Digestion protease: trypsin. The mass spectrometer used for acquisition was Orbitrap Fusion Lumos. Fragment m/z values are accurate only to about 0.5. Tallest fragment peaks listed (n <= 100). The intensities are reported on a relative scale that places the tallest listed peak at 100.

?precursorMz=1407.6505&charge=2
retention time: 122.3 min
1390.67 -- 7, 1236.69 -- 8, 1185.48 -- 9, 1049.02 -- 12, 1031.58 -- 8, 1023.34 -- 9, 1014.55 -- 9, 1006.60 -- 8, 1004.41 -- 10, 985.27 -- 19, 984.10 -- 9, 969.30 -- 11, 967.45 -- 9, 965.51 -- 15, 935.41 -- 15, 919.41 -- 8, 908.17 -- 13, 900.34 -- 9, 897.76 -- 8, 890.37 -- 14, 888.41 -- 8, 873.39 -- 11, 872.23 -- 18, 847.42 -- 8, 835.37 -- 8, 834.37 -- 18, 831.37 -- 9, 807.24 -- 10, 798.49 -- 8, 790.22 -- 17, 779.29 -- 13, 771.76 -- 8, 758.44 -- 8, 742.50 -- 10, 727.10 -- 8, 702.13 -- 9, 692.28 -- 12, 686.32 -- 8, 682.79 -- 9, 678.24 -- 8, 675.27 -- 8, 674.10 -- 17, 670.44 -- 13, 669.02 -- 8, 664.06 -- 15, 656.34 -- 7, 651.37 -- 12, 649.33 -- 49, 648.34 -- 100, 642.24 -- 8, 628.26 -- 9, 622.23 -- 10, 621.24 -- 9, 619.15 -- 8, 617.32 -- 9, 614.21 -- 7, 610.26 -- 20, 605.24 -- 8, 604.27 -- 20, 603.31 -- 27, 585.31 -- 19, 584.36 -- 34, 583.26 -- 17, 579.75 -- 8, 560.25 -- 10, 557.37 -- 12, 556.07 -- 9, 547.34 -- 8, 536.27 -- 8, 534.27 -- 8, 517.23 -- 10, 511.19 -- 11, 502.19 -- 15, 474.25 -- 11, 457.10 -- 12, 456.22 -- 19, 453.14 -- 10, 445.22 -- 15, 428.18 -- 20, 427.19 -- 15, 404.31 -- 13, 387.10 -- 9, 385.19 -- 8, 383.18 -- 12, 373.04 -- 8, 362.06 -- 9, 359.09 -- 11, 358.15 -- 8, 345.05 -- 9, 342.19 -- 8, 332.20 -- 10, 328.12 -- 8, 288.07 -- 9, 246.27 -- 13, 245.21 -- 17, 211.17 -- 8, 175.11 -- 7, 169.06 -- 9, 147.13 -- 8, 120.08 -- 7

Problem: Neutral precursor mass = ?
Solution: The calculation (m/z − 1.00728) × 2 returns 2813.286 Da.

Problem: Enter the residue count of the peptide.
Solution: 25 residues in total.

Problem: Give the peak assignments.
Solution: 147.13 = y1 | 359.09 = b4 | 404.31 = y4 | 474.25 = b5 | 534.27 = y5-NH3 | 621.24 = b6 | 648.34 = y6 | 649.33 = y6 isotope | 674.10 = b7-H2O | 675.27 = b7-H2O isotope | 692.28 = b7 | 779.29 = a8 | 807.24 = b8 | 834.37 = y7 | 835.37 = y7 isotope | 888.41 = y15-H2O++ | 908.17 = b9 | 935.41 = y8 | 1031.58 = y9-NH3

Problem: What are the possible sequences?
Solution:
#1 EDGGDM(+15.99)ADTLYPVLSWLTWPM(+15.99)SIGK (99%)

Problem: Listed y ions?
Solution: y1, y4, y6, y7 and y8.

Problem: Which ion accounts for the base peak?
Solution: m/z 648.34 is assigned as y6, that is, the last 6 residues (PMSIGK), charge 1+.

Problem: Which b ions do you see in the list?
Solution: b4, b5, b6, b7, b8 and b9.